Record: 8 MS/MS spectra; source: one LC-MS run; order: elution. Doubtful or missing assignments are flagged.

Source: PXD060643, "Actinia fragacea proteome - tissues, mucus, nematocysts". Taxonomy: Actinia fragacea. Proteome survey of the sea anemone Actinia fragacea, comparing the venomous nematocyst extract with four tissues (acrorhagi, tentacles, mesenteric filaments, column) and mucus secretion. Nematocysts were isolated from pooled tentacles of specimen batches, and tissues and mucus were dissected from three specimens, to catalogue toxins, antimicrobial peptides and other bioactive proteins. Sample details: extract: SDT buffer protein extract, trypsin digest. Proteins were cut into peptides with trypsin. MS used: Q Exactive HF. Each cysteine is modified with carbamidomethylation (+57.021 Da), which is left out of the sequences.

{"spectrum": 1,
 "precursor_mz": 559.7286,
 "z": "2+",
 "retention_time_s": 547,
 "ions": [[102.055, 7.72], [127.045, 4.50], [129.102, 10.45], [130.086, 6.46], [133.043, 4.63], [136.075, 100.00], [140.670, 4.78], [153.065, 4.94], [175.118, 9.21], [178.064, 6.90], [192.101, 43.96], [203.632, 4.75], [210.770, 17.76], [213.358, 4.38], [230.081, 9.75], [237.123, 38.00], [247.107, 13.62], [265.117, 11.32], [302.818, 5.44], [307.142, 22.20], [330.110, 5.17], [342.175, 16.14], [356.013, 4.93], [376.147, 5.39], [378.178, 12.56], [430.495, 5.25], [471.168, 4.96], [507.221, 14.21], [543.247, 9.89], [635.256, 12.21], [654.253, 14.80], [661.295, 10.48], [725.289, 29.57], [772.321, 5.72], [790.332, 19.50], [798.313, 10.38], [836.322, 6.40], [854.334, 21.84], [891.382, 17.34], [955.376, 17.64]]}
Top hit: YTEAM(ox)EACK
Certainty: almost certain
Peak labels: 102.055 = immonium E; 129.102 = y1-H2O; 130.086 = y1-NH3; 133.043 = immonium C(cam); 136.075 = immonium Y; 237.123 = a2; 247.107 = b2-H2O; 265.117 = b2; 307.142 = y2; 376.147 = b3-H2O; 378.178 = y3; 507.221 = y4; 654.253 = y5; 661.295 = y6-CH4SO; 725.289 = y6; 790.332 = y7-CH4SO; 836.322 = y7-H2O; 854.334 = y7; 891.382 = y8-CH4SO; 955.376 = y8

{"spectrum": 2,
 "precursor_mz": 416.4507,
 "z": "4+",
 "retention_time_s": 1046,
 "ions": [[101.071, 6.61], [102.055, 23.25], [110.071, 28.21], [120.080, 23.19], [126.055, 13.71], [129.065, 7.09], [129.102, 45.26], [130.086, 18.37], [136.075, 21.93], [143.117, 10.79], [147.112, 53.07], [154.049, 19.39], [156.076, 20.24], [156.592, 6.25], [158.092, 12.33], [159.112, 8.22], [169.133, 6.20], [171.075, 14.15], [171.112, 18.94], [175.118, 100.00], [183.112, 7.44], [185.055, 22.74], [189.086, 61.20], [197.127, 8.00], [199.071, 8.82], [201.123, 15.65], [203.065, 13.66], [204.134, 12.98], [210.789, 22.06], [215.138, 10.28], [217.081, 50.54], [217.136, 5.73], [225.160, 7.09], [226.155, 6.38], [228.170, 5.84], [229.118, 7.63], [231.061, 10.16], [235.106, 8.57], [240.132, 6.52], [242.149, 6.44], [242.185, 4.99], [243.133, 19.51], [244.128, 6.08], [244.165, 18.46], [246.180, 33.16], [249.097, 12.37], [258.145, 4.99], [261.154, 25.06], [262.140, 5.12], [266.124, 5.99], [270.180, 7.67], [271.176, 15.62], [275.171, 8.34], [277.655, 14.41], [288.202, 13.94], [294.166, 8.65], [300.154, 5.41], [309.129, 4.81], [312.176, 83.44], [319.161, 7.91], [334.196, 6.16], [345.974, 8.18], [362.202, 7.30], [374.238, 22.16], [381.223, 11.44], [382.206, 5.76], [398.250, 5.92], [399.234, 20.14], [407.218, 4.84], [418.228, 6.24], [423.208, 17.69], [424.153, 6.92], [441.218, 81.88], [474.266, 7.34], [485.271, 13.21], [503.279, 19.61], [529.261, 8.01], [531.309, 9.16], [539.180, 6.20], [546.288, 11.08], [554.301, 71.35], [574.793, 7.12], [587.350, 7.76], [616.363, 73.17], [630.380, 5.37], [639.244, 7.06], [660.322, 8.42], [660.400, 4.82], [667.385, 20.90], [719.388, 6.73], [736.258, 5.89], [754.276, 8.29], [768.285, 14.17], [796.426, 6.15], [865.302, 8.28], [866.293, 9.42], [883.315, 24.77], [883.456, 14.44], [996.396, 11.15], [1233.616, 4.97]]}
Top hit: IDDGNHQSELIEHR
Certainty: almost certain
Peak labels: 101.071 = immonium Q; 102.055 = immonium E; 110.071 = immonium H; 156.592 = y2++; 158.092 = y1-NH3; 175.118 = y1; 201.123 = a2; 229.118 = b2; 277.655 = y4++; 294.166 = y2-H2O; 309.129 = GNH internal; 312.176 = y2; 334.196 = y5++; 423.208 = y3-H2O; 424.153 = DGNH internal; 441.218 = y3; 554.301 = y4; 574.793 = y9++; 660.322 = y11++; 667.385 = y5; 796.426 = y6; 883.456 = y7; 996.396 = b9

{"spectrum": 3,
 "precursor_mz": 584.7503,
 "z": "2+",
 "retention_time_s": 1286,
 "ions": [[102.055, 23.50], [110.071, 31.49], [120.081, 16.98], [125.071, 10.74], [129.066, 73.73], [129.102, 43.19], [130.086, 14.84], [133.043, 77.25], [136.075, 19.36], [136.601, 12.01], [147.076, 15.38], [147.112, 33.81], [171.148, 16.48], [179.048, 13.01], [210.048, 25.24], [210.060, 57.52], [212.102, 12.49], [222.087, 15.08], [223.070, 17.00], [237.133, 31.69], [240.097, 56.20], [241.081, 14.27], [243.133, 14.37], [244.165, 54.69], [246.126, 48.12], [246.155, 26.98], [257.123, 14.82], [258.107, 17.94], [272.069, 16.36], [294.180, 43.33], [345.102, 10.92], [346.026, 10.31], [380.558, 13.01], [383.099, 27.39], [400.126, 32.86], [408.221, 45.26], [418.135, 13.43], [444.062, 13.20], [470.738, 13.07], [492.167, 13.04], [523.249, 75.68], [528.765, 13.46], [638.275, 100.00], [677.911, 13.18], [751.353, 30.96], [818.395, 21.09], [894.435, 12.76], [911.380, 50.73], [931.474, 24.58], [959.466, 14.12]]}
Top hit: EQCLDN(deam)NFK
Certainty: highly likely
Not ruled out: EQCLDNN(deam)FK, less likely
Peak labels (first sequence): 102.055 = a1; 120.081 = immonium F; 129.102 = y1-H2O; 130.086 = y1-NH3; 133.043 = immonium C(cam); 147.112 = y1; 240.097 = b2-H2O; 241.081 = b2-NH3; 258.107 = b2; 294.180 = y2; 345.102 = DN(deam)N internal; 400.126 = b3-H2O; 408.221 = y3; 418.135 = b3; 492.167 = DN(deam)NF internal; 523.249 = y4; 638.275 = y5; 751.353 = y6; 911.380 = y7

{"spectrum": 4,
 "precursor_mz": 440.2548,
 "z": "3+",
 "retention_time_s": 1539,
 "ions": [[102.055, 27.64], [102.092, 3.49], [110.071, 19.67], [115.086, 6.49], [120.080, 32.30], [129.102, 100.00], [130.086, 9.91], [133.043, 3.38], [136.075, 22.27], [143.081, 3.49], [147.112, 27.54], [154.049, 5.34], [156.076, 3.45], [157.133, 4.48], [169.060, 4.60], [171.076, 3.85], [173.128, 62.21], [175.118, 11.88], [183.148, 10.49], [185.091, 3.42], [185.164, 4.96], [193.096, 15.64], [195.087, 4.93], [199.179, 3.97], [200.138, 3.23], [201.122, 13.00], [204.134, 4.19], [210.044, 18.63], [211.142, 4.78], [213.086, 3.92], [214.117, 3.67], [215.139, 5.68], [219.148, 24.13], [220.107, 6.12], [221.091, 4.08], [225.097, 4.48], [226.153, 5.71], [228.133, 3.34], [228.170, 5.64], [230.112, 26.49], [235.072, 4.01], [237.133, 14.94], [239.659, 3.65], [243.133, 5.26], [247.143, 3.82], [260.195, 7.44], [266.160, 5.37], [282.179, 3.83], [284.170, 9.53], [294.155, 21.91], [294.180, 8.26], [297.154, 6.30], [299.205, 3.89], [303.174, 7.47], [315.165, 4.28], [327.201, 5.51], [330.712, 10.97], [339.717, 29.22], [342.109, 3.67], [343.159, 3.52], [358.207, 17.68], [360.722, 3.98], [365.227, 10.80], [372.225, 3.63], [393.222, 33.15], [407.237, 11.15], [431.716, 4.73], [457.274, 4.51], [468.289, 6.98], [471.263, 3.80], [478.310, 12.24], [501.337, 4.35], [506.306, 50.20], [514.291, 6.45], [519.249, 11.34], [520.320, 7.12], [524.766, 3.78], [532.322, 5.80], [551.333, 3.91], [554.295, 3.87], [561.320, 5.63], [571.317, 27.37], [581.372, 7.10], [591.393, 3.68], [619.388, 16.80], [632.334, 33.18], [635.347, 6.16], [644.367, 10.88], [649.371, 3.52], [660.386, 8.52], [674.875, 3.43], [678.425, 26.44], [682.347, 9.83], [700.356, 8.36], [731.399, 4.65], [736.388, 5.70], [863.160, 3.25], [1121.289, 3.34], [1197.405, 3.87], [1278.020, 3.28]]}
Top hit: VHGVILEGGVKPN
Certainty: almost certain
Peak labels: 102.055 = immonium E; 110.071 = immonium H; 213.086 = y2-NH3; 214.117 = GGV internal; 230.112 = y2; 237.133 = b2; 266.160 = a3; 294.155 = b3; 343.159 = EGGV internal; 358.207 = y3; 365.227 = a4; 393.222 = b4; 407.237 = HGVI internal; 457.274 = y4; 478.310 = a5; 506.306 = b5; 514.291 = y5; 554.295 = y6-NH3; 571.317 = y6; 591.393 = a6; 619.388 = b6; 682.347 = y7-H2O; 700.356 = y7

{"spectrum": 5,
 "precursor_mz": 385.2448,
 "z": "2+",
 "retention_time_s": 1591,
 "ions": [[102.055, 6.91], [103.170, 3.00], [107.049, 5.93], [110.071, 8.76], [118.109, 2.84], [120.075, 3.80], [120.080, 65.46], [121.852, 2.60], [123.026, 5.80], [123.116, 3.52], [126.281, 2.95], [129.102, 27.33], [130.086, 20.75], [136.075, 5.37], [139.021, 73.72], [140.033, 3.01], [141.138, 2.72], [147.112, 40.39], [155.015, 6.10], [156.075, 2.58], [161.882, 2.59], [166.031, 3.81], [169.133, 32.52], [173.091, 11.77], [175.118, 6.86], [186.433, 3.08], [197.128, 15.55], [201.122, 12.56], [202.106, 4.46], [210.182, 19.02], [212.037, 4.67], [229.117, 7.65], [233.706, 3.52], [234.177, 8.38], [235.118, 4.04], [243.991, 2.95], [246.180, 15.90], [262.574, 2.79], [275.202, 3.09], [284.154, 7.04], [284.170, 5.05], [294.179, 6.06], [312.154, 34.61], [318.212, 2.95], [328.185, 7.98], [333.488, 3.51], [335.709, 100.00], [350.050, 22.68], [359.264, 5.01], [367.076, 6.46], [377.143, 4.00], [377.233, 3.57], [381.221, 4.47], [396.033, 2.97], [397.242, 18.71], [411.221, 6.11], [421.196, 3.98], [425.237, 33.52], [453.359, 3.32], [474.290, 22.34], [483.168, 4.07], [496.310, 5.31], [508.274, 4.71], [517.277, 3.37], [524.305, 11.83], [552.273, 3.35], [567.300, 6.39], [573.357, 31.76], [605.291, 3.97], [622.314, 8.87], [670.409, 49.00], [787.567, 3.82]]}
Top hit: VPDVIVK
Certainty: about even
Not ruled out: VPVDIVK, less likely
Peak labels (first sequence): 129.102 = y1-H2O; 130.086 = y1-NH3; 147.112 = y1; 169.133 = a2; 197.128 = b2; 246.180 = y2; 312.154 = b3; 328.185 = DVI internal; 335.709 = y6++; 359.264 = y3; 411.221 = b4; 425.237 = PDVI internal; 496.310 = a5; 524.305 = b5; 573.357 = y5; 670.409 = y6

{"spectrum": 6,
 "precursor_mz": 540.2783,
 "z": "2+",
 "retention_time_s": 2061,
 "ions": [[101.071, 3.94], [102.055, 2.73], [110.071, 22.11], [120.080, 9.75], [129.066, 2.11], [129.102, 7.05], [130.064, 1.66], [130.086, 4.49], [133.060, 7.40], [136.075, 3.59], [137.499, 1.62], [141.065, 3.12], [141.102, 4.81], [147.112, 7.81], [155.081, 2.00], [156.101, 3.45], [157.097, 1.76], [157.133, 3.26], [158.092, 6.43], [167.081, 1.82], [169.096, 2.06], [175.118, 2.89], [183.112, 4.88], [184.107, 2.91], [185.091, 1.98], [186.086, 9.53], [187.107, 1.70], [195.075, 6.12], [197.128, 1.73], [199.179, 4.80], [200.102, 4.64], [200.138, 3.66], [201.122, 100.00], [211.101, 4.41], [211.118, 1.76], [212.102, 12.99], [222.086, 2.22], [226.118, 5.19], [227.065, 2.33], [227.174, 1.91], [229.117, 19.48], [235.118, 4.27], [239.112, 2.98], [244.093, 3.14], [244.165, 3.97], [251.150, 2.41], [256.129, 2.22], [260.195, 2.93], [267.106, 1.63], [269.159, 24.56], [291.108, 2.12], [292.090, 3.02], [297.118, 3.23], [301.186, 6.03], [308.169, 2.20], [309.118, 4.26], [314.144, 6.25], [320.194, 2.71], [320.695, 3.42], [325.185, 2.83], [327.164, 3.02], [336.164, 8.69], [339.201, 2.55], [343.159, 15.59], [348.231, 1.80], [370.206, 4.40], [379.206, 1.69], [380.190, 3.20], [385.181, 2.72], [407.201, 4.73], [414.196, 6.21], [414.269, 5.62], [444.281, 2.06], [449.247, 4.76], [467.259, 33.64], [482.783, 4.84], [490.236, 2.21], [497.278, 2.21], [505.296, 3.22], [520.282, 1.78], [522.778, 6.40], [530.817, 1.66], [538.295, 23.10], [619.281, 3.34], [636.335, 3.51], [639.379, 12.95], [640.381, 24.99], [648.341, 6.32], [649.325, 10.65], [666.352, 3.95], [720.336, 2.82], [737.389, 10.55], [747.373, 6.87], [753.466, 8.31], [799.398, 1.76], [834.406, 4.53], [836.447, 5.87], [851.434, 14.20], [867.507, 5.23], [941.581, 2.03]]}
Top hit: DINAQAPTHL
Certainty: almost certain
Peak labels: 101.071 = immonium Q; 110.071 = immonium H; 141.102 = AP-CO internal; 158.092 = NA-CO internal; 169.096 = AP internal; 186.086 = NA internal; 200.102 = AQ internal; 201.122 = a2; 211.118 = TH-CO internal; 229.117 = b2; 239.112 = TH internal; 251.150 = y2-H2O; 269.159 = y2; 314.144 = NAQ internal; 336.164 = PTH internal; 343.159 = b3; 370.206 = y3; 385.181 = NAQA internal; 407.201 = APTH internal; 414.196 = b4; 449.247 = y4-H2O; 467.259 = y4; 520.282 = y5-H2O; 538.295 = y5; 648.341 = y6-H2O; 649.325 = y6-NH3; 666.352 = y6; 737.389 = y7; 834.406 = y8-NH3; 851.434 = y8

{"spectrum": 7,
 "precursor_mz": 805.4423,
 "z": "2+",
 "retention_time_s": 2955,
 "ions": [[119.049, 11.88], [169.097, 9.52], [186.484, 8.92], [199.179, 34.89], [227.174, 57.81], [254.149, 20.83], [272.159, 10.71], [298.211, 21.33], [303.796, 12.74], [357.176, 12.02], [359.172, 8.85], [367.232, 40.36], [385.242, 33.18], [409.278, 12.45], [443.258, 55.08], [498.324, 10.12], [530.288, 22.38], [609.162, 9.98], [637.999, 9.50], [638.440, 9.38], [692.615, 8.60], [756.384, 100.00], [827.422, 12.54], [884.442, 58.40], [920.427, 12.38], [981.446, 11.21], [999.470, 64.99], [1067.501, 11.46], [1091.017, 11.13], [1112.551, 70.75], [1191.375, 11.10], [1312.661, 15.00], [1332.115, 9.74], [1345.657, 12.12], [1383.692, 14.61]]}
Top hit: LLASIIDGAPESPQAK
Certainty: almost certain
Peak labels: 169.097 = AP internal; 199.179 = a2; 227.174 = b2; 254.149 = LAS-H2O internal; 272.159 = LAS internal; 298.211 = b3; 357.176 = IDGA internal; 367.232 = b4-H2O; 385.242 = b4; 443.258 = y4; 498.324 = b5; 530.288 = y5; 756.384 = y7; 827.422 = y8; 884.442 = y9; 999.470 = y10; 1112.551 = y11; 1312.661 = y13; 1383.692 = y14

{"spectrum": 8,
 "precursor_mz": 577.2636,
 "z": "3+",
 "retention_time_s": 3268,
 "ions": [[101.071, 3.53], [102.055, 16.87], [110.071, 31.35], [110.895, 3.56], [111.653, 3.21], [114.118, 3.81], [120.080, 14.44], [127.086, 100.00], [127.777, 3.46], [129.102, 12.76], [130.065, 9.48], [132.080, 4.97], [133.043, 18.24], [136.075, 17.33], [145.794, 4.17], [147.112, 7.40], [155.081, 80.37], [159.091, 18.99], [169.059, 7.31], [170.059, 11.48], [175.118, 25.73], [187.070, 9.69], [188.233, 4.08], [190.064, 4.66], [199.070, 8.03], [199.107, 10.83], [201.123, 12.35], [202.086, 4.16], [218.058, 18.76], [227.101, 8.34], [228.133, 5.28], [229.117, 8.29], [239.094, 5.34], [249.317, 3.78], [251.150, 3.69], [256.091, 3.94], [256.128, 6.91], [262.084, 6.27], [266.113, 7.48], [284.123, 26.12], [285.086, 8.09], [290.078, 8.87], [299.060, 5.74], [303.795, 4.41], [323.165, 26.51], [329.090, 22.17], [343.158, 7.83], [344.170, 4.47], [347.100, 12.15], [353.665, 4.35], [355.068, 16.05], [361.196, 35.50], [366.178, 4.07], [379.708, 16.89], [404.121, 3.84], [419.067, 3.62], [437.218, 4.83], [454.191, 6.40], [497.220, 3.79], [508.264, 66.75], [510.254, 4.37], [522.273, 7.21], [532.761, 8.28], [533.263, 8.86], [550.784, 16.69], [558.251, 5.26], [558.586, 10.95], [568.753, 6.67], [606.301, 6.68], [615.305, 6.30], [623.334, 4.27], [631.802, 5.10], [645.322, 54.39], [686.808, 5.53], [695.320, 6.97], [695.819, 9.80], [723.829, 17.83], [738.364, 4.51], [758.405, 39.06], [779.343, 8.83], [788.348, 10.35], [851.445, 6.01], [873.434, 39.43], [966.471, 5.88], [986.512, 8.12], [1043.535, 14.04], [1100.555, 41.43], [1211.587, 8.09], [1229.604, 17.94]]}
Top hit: GPEGCEGGLDLHFWR
Certainty: almost certain
Peak labels: 102.055 = immonium E; 110.071 = immonium H; 120.080 = immonium F; 127.086 = a2; 133.043 = immonium C(cam); 155.081 = b2; 159.091 = immonium W; 169.059 = EG-H2O internal; 175.118 = y1; 187.070 = EG internal; 190.064 = GC-CO internal; 199.107 = PE-CO internal; 201.123 = LD-CO internal; 218.058 = GC internal; 227.101 = PE internal; 228.133 = GGL internal; 229.117 = LD internal; 251.150 = LH internal; 256.128 = a3; 262.084 = CE-CO internal; 266.113 = b3-H2O; 284.123 = b3; 290.078 = CE internal; 323.165 = y4++; 329.090 = EGC-H2O internal; 343.158 = GGLD internal; 344.170 = y2-NH3; 347.100 = EGC internal; 361.196 = y2; 366.178 = DLH internal; 379.708 = y5++; 404.121 = GCEG internal; 437.218 = y6++; 508.264 = y3; 522.273 = y8++; 550.784 = y9++; 558.251 = y14+++; 606.301 = y10-H2O++; 615.305 = y10++; 645.322 = y4; 686.808 = y11-NH3++; 695.320 = y11++; 695.819 = y11++ isotope; 723.829 = y12++; 758.405 = y5; 779.343 = y13-H2O++; 788.348 = y13++; 873.434 = y6; 986.512 = y7; 1043.535 = y8; 1100.555 = y9; 1211.587 = y10-H2O; 1229.604 = y10